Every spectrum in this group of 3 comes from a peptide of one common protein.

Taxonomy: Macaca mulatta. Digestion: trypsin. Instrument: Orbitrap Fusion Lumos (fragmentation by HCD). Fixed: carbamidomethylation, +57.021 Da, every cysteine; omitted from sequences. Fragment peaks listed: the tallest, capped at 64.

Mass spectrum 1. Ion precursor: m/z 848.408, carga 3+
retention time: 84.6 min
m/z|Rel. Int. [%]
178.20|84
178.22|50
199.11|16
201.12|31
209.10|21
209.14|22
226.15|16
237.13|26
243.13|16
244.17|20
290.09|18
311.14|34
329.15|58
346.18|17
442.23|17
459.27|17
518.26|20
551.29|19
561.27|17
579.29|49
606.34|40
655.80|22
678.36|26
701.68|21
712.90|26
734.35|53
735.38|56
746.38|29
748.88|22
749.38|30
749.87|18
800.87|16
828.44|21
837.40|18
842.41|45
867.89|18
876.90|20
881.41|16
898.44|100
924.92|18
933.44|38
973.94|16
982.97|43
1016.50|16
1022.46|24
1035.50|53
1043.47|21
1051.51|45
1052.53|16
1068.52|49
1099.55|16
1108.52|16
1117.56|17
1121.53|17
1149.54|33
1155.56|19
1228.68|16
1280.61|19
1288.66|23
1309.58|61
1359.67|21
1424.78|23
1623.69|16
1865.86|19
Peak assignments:
346.18 y3 +NGR
459.27 y4 +L
606.34 y5 +F
735.38 y6 +E
898.44 y7 +Y
1035.50 y8 +H
518.26 y8++
1149.54 y9 +N
1309.58 y10 +C
876.90 y14++
1865.86 y15 +I
933.44 y15++
982.97 y16++ +V
1051.51 y17++ +H
329.15 b3 +EAQ
442.23 b4 +L
579.29 b5 +H
678.36 b6 +V
881.41 y7-NH3
867.89 y14-H2O++
924.92 y15-NH3++
311.14 b3-H2O
561.27 b5-H2O
1117.56 b10-H2O
842.41 p-H2O+++
201.12 TV internal
209.14 HV-CO internal
237.13 HV internal
243.13 IE internal
Proposed peptide: EAQLHVIENTVCNHYEFLNGR (0.99)

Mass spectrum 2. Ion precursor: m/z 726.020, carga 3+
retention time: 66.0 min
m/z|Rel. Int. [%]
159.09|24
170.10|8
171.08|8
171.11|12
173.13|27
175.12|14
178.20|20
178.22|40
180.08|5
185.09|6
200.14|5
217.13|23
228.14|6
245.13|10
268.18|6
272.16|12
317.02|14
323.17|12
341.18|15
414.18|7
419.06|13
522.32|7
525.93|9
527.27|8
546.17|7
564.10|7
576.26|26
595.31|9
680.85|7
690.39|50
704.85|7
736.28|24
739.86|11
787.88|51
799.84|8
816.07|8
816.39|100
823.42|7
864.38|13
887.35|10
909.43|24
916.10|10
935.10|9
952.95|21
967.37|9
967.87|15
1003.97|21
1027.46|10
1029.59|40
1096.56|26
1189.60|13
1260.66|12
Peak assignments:
175.12 y1 +R
690.39 y6
1029.59 y9 +PNK
1189.60 y10 +C
595.31 y10++
1260.66 y11 +A
787.88 y14++ +PGC
816.39 y15++ +G
909.43 y16++ +W
952.95 y17++ +S
171.11 b2 +GI
272.16 b3 +T
341.18 b4-H2O
527.27 b5-H2O
159.09 imm W
Proposed peptide: GITSWGPGCACPNKPGVYVR (0.99)

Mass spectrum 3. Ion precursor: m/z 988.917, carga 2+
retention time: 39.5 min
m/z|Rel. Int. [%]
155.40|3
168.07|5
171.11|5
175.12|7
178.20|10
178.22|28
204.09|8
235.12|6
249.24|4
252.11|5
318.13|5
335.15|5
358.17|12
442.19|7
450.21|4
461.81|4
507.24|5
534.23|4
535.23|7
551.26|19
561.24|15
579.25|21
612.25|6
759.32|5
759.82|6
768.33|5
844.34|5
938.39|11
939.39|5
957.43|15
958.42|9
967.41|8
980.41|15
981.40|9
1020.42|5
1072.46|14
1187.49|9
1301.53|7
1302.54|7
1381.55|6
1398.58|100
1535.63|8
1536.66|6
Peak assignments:
175.12 y1 +R
335.15 y2 +C
612.25 y4 +NY
844.34 y6 +TM
957.43 y7 +L
1072.46 y8 +D
1187.49 y9 +D
1301.53 y10 +N
1398.58 y11 +P
1535.63 y12 +H
768.33 y12++
938.39 y15++ +PEN
442.19 b4
579.25 b5 +H
1020.42 b9
318.13 y2-NH3
1381.55 y11-NH3
759.32 y12-H2O++
759.82 y12-NH3++
561.24 b5-H2O
171.11 a2
551.26 a5
980.41 p-NH3++
235.12 HP internal
252.11 NH internal
1302.54 y10 iso1
Proposed peptide: TPENHPNDDLTMNYCR (0.99)

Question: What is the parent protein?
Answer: Apolipoprotein(a) (LPA, P14417).

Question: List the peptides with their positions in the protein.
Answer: TPENHPNDDLTMNYCR (1103-1118), EAQLHVIENTVCNHYEFLNGR (1328-1348), GITSWGPGCACPNKPGVYVR (1386-1405).

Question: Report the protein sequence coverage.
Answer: 57 of the 1420 residues, or 4%.